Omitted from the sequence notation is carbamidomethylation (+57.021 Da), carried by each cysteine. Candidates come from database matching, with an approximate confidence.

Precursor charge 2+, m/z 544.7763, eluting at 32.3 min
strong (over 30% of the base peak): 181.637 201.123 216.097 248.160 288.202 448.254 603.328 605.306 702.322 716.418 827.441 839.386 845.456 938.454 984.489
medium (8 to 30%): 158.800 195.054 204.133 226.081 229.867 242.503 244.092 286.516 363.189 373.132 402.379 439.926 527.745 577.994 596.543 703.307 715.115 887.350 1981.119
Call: NEEIEDVLK
Probability correct: 0.90
Mods: none; Monoisotopic mass: 1087.5397 Da; Matched intensity: 27%; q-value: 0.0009; Order not shown by the fragments: N1-E2, E5-K9
Fragment assignments: 216.097 (a_2) | 226.081 (b_2-H2O) | 244.092 (b_2) | 373.132 (b_3) | 603.328 (y_5) | 716.418 (y_6) | 827.441 (y_7-H2O) | 845.456 (y_7)

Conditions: Sample organism: Saccharomyces cerevisiae. The sample: strain: BY4741; material: isolated vacuoles; genotype: vps35 deletion; time: stationary phase. Proteolysis: trypsin. The spectra come from Orbitrap Eclipse, and fragmentation was by HCD.